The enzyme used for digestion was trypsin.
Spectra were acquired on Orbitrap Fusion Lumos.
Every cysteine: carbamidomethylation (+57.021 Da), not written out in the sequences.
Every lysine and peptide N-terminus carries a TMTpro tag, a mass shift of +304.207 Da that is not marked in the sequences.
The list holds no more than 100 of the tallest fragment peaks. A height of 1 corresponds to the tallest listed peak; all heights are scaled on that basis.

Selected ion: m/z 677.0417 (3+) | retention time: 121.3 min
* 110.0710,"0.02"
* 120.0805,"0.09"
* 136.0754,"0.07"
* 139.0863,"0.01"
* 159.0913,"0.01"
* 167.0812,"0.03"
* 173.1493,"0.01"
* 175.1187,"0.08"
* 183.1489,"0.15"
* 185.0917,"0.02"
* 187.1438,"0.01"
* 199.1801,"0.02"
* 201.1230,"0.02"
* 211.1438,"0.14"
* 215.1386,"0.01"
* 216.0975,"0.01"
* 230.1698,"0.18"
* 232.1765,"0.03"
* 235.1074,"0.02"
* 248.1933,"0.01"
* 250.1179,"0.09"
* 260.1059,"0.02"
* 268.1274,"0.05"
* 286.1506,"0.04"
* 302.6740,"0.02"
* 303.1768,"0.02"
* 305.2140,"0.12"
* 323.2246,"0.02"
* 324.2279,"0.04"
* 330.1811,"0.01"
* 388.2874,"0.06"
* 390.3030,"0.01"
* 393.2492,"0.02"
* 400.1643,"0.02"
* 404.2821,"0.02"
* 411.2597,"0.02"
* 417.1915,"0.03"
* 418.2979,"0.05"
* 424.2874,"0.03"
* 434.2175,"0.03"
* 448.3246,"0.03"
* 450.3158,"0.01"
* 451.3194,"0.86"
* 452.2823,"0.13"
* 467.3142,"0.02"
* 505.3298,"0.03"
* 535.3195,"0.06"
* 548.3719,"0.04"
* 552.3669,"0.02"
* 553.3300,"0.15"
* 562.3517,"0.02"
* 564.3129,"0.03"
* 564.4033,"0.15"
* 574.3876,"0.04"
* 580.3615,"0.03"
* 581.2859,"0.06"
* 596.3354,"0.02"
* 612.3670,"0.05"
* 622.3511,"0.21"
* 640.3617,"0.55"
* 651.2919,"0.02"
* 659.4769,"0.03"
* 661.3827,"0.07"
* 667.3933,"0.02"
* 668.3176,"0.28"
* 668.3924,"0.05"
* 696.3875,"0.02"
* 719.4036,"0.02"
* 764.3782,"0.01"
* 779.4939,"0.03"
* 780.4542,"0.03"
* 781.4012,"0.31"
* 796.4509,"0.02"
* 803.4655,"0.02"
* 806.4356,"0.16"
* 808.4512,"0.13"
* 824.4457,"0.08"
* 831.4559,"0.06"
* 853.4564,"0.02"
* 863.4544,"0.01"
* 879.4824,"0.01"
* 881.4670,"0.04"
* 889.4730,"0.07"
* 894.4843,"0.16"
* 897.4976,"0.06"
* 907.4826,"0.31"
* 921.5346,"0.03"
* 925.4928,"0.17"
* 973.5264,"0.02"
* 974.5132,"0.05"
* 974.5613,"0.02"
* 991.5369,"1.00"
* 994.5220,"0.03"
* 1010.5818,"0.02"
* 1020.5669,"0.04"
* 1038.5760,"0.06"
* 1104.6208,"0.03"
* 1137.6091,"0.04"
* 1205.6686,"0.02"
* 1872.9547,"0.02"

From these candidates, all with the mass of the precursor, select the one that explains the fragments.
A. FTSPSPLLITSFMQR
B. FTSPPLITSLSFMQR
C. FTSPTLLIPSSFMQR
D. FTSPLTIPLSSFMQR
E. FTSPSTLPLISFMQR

Answer: E, FTSPSTLPLISFMQR. Per candidate, the matched b and y ions number 10 for A, 9 for B, 9 for C, 8 for D and 16 for E.

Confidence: near certain, 99%
What each peak is:
120.0805,immonium F
167.0812,int. SP-H2O
175.1187,y1
183.1489,int. LP-CO
185.0917,int. SP
187.1438,int. TL-CO
201.1230,int. IS
211.1438,int. LP
215.1386,int. TL
235.1074,int. SF
260.1059,int. MQ
286.1506,y2-NH3
303.1768,y2
305.2140,whole tag
324.2279,int. LPL
411.2597,int. PLIS
417.1915,y3-NH3
424.2874,a1
434.2175,y3
452.2823,b1
535.3195,b2-H2O
553.3300,b2
581.2859,y4
612.3670,a3
622.3511,b3-H2O
640.3617,b3
651.2919,y5-NH3
668.3176,y5
719.4036,b4-H2O
764.3782,y6-NH3
781.4012,y6
796.4509,a5
806.4356,b5-H2O
824.4457,b5
894.4843,y7
897.4976,a6
907.4826,b6-H2O
925.4928,b6
973.5264,y8-H2O
974.5132,y8-NH3
991.5369,y8
1010.5818,a7
1020.5669,b7-H2O
1038.5760,b7
1104.6208,y9
1205.6686,y10